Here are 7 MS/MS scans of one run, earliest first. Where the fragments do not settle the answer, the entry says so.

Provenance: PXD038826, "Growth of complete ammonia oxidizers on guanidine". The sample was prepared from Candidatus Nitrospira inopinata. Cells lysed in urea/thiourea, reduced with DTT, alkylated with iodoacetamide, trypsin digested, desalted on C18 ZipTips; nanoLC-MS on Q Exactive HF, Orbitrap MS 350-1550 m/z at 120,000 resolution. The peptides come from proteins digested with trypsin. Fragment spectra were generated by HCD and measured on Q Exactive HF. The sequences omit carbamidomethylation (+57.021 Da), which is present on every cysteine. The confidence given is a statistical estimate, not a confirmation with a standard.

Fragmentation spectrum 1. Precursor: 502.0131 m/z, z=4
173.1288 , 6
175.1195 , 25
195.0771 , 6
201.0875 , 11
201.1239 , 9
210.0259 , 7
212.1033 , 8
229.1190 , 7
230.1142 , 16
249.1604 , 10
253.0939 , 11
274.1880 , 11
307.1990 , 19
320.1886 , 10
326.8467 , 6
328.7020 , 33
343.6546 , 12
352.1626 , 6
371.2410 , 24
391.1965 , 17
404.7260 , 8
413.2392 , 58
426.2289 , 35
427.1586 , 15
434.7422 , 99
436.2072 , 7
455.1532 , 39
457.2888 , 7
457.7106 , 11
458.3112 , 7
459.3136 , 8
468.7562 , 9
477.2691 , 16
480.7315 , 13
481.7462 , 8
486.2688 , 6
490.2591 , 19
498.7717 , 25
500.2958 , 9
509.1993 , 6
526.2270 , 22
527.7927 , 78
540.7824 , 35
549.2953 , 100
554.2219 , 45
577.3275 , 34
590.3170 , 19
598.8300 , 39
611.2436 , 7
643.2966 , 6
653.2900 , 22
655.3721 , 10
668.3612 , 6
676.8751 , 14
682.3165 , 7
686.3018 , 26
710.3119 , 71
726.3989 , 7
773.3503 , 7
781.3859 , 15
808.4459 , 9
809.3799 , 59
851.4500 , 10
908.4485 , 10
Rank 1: SDDHVVGVVTQPDRPK[Carbamyl]GR
Probability correct: 85%
Runners-up: none close
Peaks accounted for:
- 549.2953: y9++
- 434.7422: y7++
- 710.3119: b7+
- 809.3799: b8+
- 554.2219: b5+
- 598.8300: y10++
- 455.1532: b4+
- 426.2289: y7-NH3++
- 540.7824: y9-NH3++
- 328.7020: y5++
- 498.7717: y8++
- 175.1195: y1+
- 526.2270: a5+
- 653.2900: b6+
- 490.2591: y8-NH3++
- 590.3170: y10-NH3++
- 230.1142: int TQ
- 427.1586: a4+
- 781.3859: a8+
- 676.8751: y12++
- 253.0939: int DH
- 320.1886: y5-NH3++
- 851.4500: y7-NH3+
- 908.4485: b9+
- 201.1239: int VT
- 500.2958: y4+
- 212.1033: int TQ-H2O
- 682.3165: a7+
- 352.1626: int DHV
- 668.3612: y12-NH3++
- 173.1288: int VT-CO

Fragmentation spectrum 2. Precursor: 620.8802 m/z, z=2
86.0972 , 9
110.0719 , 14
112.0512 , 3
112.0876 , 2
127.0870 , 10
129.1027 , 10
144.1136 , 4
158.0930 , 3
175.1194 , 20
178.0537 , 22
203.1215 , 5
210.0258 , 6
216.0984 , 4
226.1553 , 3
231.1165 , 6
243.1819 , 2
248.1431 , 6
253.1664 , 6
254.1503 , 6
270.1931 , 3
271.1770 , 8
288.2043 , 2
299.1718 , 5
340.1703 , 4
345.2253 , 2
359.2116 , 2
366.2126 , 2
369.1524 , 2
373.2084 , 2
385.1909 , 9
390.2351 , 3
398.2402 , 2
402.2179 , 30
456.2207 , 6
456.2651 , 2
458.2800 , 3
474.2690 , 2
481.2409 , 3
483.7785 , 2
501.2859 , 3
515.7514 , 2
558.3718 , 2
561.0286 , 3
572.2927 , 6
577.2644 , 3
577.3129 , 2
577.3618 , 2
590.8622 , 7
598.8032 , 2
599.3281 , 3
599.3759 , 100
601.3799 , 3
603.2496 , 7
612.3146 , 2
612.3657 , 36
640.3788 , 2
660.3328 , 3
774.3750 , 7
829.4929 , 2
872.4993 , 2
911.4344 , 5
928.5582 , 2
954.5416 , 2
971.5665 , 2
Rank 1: IRQIEAK[Carbamyl]ALR
Probability correct: 40%
Runners-up: none close
Peaks accounted for:
- 612.3657: precursor-NH3++
- 175.1194: y1+
- 86.0972: L/I immonium
- 271.1770: y2-NH3+
- 253.1664: b2-NH3+
- 270.1931: b2+
- 158.0930: y1-NH3+
- 601.3799: y5+
- 112.0876: R-NH3 immonium
- 640.3788: b5+
- 971.5665: y8+
- 288.2043: y2+
- 954.5416: y8-NH3+

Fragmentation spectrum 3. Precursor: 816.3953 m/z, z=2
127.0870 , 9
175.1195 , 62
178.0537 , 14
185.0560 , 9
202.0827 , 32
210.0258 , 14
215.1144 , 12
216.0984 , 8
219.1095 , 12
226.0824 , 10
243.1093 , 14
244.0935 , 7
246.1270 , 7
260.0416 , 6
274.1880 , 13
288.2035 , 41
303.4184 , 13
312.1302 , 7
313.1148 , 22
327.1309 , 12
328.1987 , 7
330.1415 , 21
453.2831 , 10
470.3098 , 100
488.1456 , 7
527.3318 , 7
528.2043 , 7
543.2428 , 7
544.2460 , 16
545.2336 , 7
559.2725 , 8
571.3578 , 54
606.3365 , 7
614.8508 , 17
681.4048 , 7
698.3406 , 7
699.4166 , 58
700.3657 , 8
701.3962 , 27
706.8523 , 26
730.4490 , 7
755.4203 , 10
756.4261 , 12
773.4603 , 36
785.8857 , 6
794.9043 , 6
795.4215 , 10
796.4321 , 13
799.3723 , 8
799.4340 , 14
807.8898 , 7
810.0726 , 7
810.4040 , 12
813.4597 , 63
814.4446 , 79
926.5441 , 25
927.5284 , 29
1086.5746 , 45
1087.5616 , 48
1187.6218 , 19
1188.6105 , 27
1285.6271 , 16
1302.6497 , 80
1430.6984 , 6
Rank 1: SNQNTCIN[Deamidated]QTPVVR
Probability correct: 75%
Runners-up: SNQN[Deamidated]TCINQTPVVR 20%
Peaks accounted for (best match):
- 470.3098: y4+
- 1302.6497: y11+
- 814.4446: y7+
- 175.1195: y1+
- 699.4166: y6+
- 571.3578: y5+
- 1087.5616: y9+
- 202.0827: b2+
- 927.5284: y8+
- 1188.6105: y10+
- 706.8523: y12-H2O++
- 313.1148: b3-NH3+
- 330.1415: b3+
- 1285.6271: y11-NH3+
- 243.1093: int NQ
- 274.1880: y2+
- 796.4321: y7-H2O+
- 215.1144: int NQ-CO
- 453.2831: y4-NH3+
- 185.0560: b2-NH3+
- 216.0984: int NT
- 528.2043: b5-NH3+
- 807.8898: precursor-NH3++
- 244.0935: int N[Deamidated]Q
- 312.1302: b3-H2O+
- 681.4048: y6-H2O+
- 545.2336: b5+
- 1430.6984: y12+

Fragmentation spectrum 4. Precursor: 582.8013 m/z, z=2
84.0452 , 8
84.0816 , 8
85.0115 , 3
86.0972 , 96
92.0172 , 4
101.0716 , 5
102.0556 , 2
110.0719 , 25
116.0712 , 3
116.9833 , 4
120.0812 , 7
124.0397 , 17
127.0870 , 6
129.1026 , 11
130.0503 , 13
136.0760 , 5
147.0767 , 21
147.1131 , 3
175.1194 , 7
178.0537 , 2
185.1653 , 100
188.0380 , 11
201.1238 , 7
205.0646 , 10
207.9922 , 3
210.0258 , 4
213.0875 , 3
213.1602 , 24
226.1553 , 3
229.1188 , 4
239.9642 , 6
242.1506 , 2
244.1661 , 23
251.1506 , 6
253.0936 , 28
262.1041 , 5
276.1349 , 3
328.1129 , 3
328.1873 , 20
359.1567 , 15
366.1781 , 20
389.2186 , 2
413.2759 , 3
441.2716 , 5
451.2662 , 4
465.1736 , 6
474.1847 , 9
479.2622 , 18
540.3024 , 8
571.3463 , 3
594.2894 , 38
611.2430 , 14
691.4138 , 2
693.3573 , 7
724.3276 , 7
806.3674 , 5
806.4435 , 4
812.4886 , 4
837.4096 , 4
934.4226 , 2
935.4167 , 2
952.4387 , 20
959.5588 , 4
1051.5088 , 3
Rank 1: LVDILHDPDQ
Probability correct: 99%
Runners-up: none close
Peaks accounted for:
- 185.1653: a2+
- 86.0972: L/I immonium
- 253.0936: int HD
- 110.0719: H immonium
- 213.1602: b2+
- 147.0767: y1+
- 366.1781: int LHD
- 952.4387: y8+
- 328.1873: b3+
- 479.2622: int DILH
- 359.1567: y3+
- 611.2430: y5+
- 130.0503: y1-NH3+
- 474.1847: y4+
- 84.0452: Q-NH3 immonium
- 724.3276: y6+
- 201.1238: int DI-CO
- 251.1506: int LH
- 465.1736: int HDPD
- 262.1041: y2+
- 101.0716: Q immonium
- 441.2716: b4+
- 837.4096: y7+
- 806.4435: b7+
- 229.1188: int DI
- 413.2759: a4+
- 213.0875: int DP
- 1051.5088: y9+
- 328.1129: int DPD
- 935.4167: y8-NH3+
- 691.4138: b6+
- 934.4226: y8-H2O+

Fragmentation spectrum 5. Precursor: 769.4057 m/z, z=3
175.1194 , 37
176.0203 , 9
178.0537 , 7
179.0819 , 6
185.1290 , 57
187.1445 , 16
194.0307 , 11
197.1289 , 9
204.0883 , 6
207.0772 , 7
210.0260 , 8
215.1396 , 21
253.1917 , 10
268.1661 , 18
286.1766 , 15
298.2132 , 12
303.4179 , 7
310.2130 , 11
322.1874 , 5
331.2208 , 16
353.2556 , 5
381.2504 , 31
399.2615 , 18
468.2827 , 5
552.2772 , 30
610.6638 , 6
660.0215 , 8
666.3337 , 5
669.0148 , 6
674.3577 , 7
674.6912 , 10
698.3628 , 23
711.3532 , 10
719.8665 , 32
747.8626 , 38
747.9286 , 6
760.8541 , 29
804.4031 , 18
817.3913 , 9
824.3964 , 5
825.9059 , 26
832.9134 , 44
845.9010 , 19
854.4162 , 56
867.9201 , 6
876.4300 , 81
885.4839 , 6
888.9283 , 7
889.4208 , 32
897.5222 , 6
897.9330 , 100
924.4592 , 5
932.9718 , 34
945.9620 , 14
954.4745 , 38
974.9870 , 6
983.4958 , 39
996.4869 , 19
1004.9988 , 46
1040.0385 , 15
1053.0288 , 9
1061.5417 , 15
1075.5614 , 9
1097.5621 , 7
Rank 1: unidentified

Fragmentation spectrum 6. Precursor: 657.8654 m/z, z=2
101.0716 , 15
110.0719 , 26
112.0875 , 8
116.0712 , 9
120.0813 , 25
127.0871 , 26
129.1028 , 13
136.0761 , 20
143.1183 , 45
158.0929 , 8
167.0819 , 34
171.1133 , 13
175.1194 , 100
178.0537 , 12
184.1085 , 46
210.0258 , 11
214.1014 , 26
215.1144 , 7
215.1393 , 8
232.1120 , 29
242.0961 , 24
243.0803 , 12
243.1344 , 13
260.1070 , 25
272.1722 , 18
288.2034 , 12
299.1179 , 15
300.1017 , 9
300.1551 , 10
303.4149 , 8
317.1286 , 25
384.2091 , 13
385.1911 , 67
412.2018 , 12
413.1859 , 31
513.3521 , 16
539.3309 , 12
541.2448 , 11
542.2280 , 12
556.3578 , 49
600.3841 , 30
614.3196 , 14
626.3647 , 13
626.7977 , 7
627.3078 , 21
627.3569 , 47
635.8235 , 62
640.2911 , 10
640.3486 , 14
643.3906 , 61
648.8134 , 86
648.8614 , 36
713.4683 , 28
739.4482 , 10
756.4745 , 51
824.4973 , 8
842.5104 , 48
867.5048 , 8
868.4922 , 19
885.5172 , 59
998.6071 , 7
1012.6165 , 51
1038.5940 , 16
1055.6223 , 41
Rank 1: QMGIELSPLK[Carbamyl]R
Probability correct: 85%
Runners-up: none close
Peaks accounted for:
- 175.1194: y1+
- 643.3906: y5+
- 885.5172: y7+
- 756.4745: y6+
- 556.3578: y4+
- 143.1183: int GI-CO
- 1055.6223: y9+
- 648.8614: precursor-H2O++
- 413.1859: b4-NH3+
- 232.1120: a2+
- 260.1070: b2+
- 317.1286: b3+
- 242.0961: b2-H2O+
- 868.4922: y7-NH3+
- 1038.5940: y9-NH3+
- 101.0716: a1+
- 299.1179: b3-H2O+
- 626.3647: y5-NH3+
- 243.1344: int IE
- 171.1133: int GI
- 542.2280: b5-NH3+
- 243.0803: b2-NH3+
- 412.2018: b4-H2O+
- 539.3309: y4-NH3+
- 541.2448: b5-H2O+
- 739.4482: y6-NH3+
- 300.1551: int GIE
- 300.1017: b3-NH3+
- 112.0875: R-NH3 immonium
- 158.0929: y1-NH3+
- 867.5048: y7-H2O+
- 215.1393: int IE-CO
- 998.6071: y8+

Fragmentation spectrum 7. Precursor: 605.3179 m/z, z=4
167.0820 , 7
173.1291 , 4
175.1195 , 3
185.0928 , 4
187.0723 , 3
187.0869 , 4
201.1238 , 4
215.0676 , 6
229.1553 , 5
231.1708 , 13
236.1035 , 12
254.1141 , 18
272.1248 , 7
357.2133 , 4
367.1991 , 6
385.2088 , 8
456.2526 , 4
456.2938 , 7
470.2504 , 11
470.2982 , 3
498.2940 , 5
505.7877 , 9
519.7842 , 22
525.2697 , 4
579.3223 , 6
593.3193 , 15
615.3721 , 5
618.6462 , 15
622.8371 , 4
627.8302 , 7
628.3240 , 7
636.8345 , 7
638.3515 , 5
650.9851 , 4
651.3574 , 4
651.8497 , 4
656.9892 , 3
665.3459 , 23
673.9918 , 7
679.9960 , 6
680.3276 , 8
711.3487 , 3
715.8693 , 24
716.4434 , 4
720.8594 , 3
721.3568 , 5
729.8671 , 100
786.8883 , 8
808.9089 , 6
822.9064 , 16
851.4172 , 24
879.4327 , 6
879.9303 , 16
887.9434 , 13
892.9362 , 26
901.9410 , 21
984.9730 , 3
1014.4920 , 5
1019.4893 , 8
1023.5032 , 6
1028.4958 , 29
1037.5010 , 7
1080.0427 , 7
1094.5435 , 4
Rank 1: RRHPASSFVFSGEWGTPSSLLV at M+1
Probability correct: 99%
Runners-up: none close
Peaks accounted for:
- 729.8671: b13++
- 1028.4958: b19-H2O++
- 892.9362: b16-H2O++
- 851.4172: b15++
- 665.3459: b12++
- 519.7842: b9++
- 901.9410: b16++
- 254.1141: int PSS-H2O
- 822.9064: b14++
- 593.3193: b10++
- 231.1708: y2+
- 470.2504: b8++
- 385.2088: int PSSL
- 627.8302: b11-H2O++
- 628.3240: b11-NH3++
- 272.1248: int PSS
- 636.8345: b11++
- 1037.5010: b19++
- 167.0820: int PS-H2O
- 721.3568: b13-NH3++
- 615.3721: y6+
- 498.2940: int PSSLL
- 185.0928: int PS
- 173.1291: int SL-CO
- 201.1238: int SL
- 984.9730: b18-H2O++
- 720.8594: b13-H2O++
- 187.0723: int GE